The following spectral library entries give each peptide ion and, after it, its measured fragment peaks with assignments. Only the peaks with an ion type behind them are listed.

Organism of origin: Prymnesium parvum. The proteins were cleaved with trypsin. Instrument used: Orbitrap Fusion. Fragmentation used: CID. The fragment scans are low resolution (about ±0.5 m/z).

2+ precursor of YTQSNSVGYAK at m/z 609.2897
218.10 [109] [y2]
237.15 [169] [a2]
247.13 [38] [b2-H2O]
265.12 [228] [b2]
375.24 [105] [b3-H2O]
381.23 [128] [y3]
393.20 [71] [b3]
438.23 [350] [y4]
439.21 [49] [y4 isotope]
462.16 [40] [b4-H2O]
468.23 [172] [y9-H2O++]
477.25 [317] [y9++]
480.18 [80] [b4]
527.76 [101] [y10++]
537.30 [81] [y5]
594.26 [45] [b5]
600.32 [1000] [parent-H2O++]
624.35 [160] [y6]
625.32 [38] [y6 isotope]
738.43 [155] [y7]
739.38 [76] [y7 isotope]
762.43 [41] [b7-H2O]
780.33 [39] [b7]
825.43 [499] [y8]
826.46 [232] [y8 isotope]
953.54 [491] [y9]
954.52 [238] [y9 isotope]
982.46 [35] [b9-H2O]
983.42 [78] [b9-NH3]
1000.42 [113] [b9]
1001.46 [45] [b9 isotope]
1071.45 [44] [b10]
Reliability: almost certain

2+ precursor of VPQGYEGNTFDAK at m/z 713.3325
545.30 [118] [b5]
656.29 [180] [b6-H2O]
663.74 [840] [y12++]
674.36 [286] [b6]
695.24 [1000] [y6]
696.11 [198] [y6 isotope]
704.34 [945] [parent-H2O++]
752.38 [189] [y7]
845.49 [211] [b8]
846.49 [120] [b8 isotope]
881.61 [141] [y8]
1044.51 [166] [y9]
1093.44 [158] [b10]
1101.51 [329] [y10]
1208.62 [241] [b11]
Reliability: almost certain

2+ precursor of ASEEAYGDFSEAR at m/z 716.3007
246.13 [84] [y2]
375.23 [117] [y3]
417.16 [120] [b4]
460.17 [35] [a5]
462.31 [235] [y4]
463.23 [42] [y4 isotope]
470.14 [136] [b5-H2O]
488.18 [273] [b5]
489.12 [49] [b5 isotope]
609.34 [175] [y5]
610.14 [62] [y5 isotope]
623.35 [35] [a6]
633.25 [179] [b6-H2O]
637.29 [99] [y11++]
651.25 [401] [b6]
652.10 [87] [b6 isotope]
680.35 [41] [a7]
690.32 [29] [b7-H2O]
724.36 [162] [y6]
725.21 [45] [y6 isotope]
781.38 [1000] [y7]
782.37 [392] [y7 isotope]
823.36 [67] [b8]
944.42 [740] [y8]
945.37 [302] [y8 isotope]
952.37 [29] [b9-H2O]
970.36 [119] [b9]
971.43 [46] [b9 isotope]
1015.49 [260] [y9]
1016.38 [148] [y9 isotope]
1039.44 [36] [b10-H2O]
1057.44 [63] [b10]
1144.54 [105] [y10]
1145.65 [27] [y10 isotope]
1168.54 [50] [b11-H2O]
1186.57 [88] [b11]
1257.56 [27] [b12]
Reliability: almost certain

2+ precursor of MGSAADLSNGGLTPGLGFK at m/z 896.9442
351.21 [103] [y3]
418.19 [28] [b5]
515.17 [52] [b6-H2O]
521.27 [42] [y5]
533.19 [56] [b6]
600.42 [47] [y6-H2O]
601.50 [21] [y6-H2O isotope]
618.39 [1000] [y6]
619.35 [208] [y6 isotope]
628.25 [66] [b7-H2O]
646.38 [90] [b7]
702.37 [24] [y7-NH3]
715.26 [80] [b8-H2O]
719.47 [337] [y7]
720.42 [89] [y7 isotope]
733.39 [57] [b8]
847.34 [74] [b9]
888.01 [146] [parent-H2O++]
946.62 [200] [y10]
947.62 [49] [y10 isotope]
1046.54 [23] [a12]
1056.47 [68] [b12-H2O]
1074.51 [107] [b12]
1075.52 [37] [b12 isotope]
1130.63 [39] [y12-NH3]
1147.59 [317] [y12]
1148.58 [139] [y12 isotope]
1157.58 [191] [b13-H2O]
1175.57 [344] [b13]
1176.55 [134] [b13 isotope]
1260.73 [105] [y13]
1261.61 [54] [y13 isotope]
1375.74 [120] [y14]
1376.76 [38] [y14 isotope]
1424.77 [23] [b16-H2O]
1446.74 [43] [y15]
1646.70 [20] [b18]
Reliability: almost certain

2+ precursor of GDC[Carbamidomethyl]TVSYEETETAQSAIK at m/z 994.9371
331.17 [80] [y3]
418.18 [134] [y4]
505.33 [120] [a5]
529.34 [102] [y5-NH3]
533.26 [129] [b5]
546.43 [235] [y5]
602.11 [86] [b6-H2O]
620.33 [80] [b6]
718.49 [243] [y7]
719.58 [87] [y7 isotope]
783.28 [87] [b7]
847.34 [256] [y8]
894.37 [112] [b8-H2O]
912.33 [155] [b8]
948.59 [513] [y9]
949.65 [128] [y9 isotope]
985.91 [276] [parent-H2O++]
1041.31 [184] [b9]
1077.55 [305] [y10]
1078.66 [135] [y10 isotope]
1124.32 [117] [b10-H2O]
1142.35 [229] [b10]
1206.56 [407] [y11]
1253.41 [114] [b11-H2O]
1271.35 [135] [b11]
1351.69 [83] [y12-H2O]
1369.64 [113] [y12]
1370.73 [88] [y12 isotope]
1372.63 [95] [b12]
1456.75 [1000] [y13]
1457.81 [613] [y13 isotope]
1555.72 [183] [y14]
1571.59 [250] [b14]
1842.78 [110] [b17]
Reliability: almost certain